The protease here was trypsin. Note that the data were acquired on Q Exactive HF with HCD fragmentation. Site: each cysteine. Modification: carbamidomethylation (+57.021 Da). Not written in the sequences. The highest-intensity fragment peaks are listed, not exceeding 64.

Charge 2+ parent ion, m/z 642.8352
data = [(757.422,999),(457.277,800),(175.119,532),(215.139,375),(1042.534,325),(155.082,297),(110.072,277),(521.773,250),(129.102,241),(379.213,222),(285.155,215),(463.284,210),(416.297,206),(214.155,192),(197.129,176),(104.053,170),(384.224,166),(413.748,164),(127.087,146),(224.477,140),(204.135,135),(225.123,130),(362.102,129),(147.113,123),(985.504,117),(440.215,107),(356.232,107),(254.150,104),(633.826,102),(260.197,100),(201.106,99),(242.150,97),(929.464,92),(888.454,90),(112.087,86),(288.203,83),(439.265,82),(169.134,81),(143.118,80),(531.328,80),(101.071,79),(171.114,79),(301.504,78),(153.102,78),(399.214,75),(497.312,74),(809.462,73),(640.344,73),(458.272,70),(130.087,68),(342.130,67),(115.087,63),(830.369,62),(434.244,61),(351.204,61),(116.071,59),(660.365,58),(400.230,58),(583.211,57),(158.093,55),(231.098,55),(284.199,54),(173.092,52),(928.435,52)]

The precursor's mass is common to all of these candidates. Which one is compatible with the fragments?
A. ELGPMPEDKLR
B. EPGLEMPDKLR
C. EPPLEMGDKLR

A, which is ELGPMPEDKLR.

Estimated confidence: confident
Fragment annotation: 175.119 [y1], 288.203 [y2], 416.297 [y3], 531.328 [y4], 660.365 [y5], 757.422 [y6], 379.213 [y6++], 888.454 [y7], 985.504 [y8], 1042.534 [y9], 521.773 [y9++], 158.093 [y1-NH3], 225.123 [b2-H2O], 215.139 [a2], 633.826 [prec-H2O++], 342.130 [int(PED)], 104.053 [M immonium], 112.087 [R-NH3 immonium]